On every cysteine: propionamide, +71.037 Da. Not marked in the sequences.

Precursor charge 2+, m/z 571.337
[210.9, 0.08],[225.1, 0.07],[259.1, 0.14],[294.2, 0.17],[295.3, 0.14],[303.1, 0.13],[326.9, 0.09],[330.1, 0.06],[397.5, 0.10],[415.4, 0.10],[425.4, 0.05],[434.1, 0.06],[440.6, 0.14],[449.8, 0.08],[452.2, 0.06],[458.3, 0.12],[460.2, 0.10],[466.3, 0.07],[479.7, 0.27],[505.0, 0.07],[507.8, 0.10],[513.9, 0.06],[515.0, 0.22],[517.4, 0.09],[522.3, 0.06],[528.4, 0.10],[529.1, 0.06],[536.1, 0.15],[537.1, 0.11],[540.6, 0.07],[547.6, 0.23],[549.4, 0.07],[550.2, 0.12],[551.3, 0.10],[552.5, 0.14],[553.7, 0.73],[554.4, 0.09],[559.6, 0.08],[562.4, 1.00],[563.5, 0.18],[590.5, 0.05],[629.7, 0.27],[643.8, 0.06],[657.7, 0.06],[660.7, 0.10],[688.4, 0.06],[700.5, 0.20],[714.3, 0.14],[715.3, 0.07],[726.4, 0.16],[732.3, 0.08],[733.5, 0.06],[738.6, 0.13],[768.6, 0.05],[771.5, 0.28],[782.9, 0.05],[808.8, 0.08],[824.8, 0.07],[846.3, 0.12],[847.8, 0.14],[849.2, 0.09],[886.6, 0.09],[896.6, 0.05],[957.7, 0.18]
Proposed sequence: IAADAANVLKR
Match confidence: 99%
Molecular formula: C49H88N16O15
Calculated mass: 1140.6615 Da
Explained intensity: 30%
Cleavages seen: 8 of 10
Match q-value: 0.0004
Protein: Phosphomethylpyrimidine synthase (CPZ25_011280, A0A4V1GM33)
Organism: Eubacterium maltosivorans
Residues the ladder does not order: N7-V8, K10-R11
Peak labels:
- y2, 303.1
- y10 2+, 515.0
- prec-H2O 2+, 562.4
- y5, 629.7
- y6, 700.5
- b8, 726.4
- y7, 771.5
- y8, 886.6
- y9, 957.7

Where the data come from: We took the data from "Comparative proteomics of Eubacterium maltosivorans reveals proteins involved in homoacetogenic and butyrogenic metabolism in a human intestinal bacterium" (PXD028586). The sample comes from Eubacterium maltosivorans. The sample: material: cells; time: late exponential phase. Digestion protease: trypsin. Acquisition details: instrument LTQ Orbitrap, fragmentation CID. The fragment scans are low resolution (about ±0.5 m/z).